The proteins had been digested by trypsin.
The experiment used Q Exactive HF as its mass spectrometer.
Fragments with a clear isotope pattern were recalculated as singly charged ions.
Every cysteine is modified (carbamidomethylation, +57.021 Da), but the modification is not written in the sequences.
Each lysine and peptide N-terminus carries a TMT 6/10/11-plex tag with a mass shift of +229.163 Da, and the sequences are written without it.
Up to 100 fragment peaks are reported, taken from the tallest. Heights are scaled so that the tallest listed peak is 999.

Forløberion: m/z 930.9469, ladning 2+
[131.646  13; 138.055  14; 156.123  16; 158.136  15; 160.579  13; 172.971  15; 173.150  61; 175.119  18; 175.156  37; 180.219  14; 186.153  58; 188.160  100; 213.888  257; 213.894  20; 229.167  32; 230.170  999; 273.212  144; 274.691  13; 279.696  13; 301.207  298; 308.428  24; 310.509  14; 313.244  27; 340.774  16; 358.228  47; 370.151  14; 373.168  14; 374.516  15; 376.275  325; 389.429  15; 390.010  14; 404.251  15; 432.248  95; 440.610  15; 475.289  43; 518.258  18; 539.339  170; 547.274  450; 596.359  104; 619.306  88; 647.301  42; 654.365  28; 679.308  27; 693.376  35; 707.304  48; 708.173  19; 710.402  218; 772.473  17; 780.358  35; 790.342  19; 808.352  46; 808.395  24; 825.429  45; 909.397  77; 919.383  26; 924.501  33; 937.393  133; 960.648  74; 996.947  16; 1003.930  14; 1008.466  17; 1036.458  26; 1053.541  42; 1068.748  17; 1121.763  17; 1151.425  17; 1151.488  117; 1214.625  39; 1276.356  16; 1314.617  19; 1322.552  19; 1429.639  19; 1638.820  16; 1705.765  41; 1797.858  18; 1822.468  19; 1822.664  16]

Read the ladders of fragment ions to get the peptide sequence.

With a charge of 2+, the precursor at m/z 930.9469 amounts to 1859.879 Da as a neutral molecule.

Series: y; read from: C-terminus; start: water plus a proton (19.018):
y1 376.275: +357.257 = K(+229.16)
y2 539.339: +163.064 = Y
y3 596.359: +57.020 = G
y4 710.402: +114.043 = N
y5 825.429: +115.027 = D
y6 924.501: +99.072 = V
y7 1053.541: +129.040 = E
y9 1314.617: +261.076 = perhaps C(+57.02) + T, or M(+15.99) + N (order unknown)
y10 1429.639: +115.022 = D
Beyond the last y ion, up to the whole peptide (MH+): 431.25 = perhaps A + M, or T + T, after taking off the terminal +229.16 (order unknown)

b ladder, read from the N-terminal end, beginning with a proton (1.007):
b1 301.207: +300.200 = A with the terminal +229.16
b2 432.248: +131.041 = M
b3 547.274: +115.026 = D
b4 707.304: +160.030 = C(+57.02)
b5 808.352: +101.048 = T
b6 937.393: +129.041 = E
b7 1036.458: +99.065 = V
b8 1151.488: +115.030 = D
b10 1322.552: +171.064 = perhaps G + N (order unknown)
End of the b ladder to MH+ - H2O: 520.32 = perhaps K(+229.16) + Y (order unknown)

Answer: the peptide is AMDCTEVDNGYK, with calculated mass 1859.880 Da.

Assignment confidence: firm
Peak annotations: 230.170 [cleaved tag] | 547.274 [b3] | 376.275 [y1] | 301.207 [b1] | 710.402 [y4] | 539.339 [y2] | 273.212 [a1] | 937.393 [b6] | 1151.488 [b8] | 596.359 [y3] | 432.248 [b2] | 909.397 [a6] | 707.304 [b4] | 808.352 [b5] | 825.429 [y5] | 1053.541 [y7] | 780.358 [a5] | 693.376 [y4-17] | 924.501 [y6] | 679.308 [a4] | 919.383 [b6-18] | 1036.458 [b7] | 808.395 [y5-17] | 1322.552 [b10] | 790.342 [b5-18] | 1314.617 [y9] | 1429.639 [y10] | 1008.466 [a7] | 404.251 [a2]